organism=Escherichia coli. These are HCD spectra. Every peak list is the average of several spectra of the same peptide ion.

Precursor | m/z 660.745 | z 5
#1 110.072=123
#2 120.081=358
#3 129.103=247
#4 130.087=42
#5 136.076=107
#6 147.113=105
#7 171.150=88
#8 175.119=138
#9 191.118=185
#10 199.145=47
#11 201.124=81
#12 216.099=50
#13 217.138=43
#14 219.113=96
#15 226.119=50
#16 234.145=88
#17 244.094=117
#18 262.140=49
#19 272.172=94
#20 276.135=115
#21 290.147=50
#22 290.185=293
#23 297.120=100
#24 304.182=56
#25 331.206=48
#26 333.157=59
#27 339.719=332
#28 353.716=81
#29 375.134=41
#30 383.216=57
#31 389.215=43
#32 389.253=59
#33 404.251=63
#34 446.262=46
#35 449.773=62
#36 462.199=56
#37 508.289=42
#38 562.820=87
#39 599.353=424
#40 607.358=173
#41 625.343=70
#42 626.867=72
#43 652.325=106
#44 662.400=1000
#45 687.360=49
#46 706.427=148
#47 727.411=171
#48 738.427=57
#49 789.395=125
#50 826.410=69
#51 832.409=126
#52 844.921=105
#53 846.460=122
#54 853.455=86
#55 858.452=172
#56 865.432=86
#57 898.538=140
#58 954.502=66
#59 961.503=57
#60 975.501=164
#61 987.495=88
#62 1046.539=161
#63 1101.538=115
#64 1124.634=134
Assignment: HKELVVVEGYSHYDLYDKPEPVKQALDK [90%]
Modifications: none
Monoisotopic mass: 3298.6874 Da
Intensity explained: 27%
Bond coverage: 12 of 27
Peak assignments: y1 147.113 | y2 262.140 | y4 446.262 | y8 898.538 | y8²⁺ 449.773 | y10 1124.634 | y10²⁺ 562.820 | y11²⁺ 626.867 | y16²⁺ 961.503 | y20³⁺ 789.395 | y21³⁺ 832.409 | y22³⁺ 865.432 | b4 508.289 | b5 607.358 | b5²⁺ 304.182 | b6 706.427 | b6²⁺ 353.716 | y1-H2O 129.103 | y1-NH3 130.087 | immonium H 110.072 | immonium Y 136.076